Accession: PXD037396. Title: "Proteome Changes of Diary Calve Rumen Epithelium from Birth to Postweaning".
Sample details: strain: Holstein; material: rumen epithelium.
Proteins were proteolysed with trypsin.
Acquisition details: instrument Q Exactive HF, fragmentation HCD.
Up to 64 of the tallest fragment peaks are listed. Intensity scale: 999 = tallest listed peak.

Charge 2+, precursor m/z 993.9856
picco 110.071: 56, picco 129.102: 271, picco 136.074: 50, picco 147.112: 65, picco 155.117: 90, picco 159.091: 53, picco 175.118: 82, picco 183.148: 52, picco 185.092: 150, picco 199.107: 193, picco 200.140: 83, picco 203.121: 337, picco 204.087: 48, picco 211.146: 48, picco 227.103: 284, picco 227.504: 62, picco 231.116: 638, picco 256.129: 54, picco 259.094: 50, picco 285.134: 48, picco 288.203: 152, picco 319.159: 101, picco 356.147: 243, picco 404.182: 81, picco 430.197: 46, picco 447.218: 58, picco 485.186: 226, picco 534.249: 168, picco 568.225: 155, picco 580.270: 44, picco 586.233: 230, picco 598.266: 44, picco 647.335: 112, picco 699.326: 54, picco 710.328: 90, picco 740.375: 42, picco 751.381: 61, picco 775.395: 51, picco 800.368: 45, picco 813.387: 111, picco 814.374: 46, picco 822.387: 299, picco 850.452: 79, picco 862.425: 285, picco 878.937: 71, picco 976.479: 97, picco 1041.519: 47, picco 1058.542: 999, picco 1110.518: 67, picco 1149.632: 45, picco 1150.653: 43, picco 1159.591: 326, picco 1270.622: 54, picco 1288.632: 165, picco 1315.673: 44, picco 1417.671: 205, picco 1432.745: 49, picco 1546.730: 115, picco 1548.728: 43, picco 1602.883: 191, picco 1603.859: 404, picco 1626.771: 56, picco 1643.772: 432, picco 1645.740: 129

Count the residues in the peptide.
18 residues in total.

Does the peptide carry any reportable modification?
No reportable modification.

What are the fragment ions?
ion	m/z
y1-H2O	129.102
y1	147.112
int(TP)	199.107
a2	203.121
int(PE)	227.103
b2	231.116
y3	319.159
int(PEE)	356.147
y4-NH3	430.197
y4	447.218
int(PEEE)	485.186
y5	534.249
int(PEEET)	586.233
y6	647.335
y7	775.395
y15-H2O^2	813.387
y15^2	822.387
y8	862.425
y16^2	878.937
y10-NH3	1041.519
y10	1058.542
y11	1159.591
y12-H2O	1270.622
y12	1288.632
y13	1417.671
y14	1546.730
y15	1643.772

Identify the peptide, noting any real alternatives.
VMLPEEETPVSQLSQGDK, very strong

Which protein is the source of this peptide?
Crystallin beta-gamma domain containing 1 (CRYBG1, A0A3Q1MCW7), residues 748 to 765.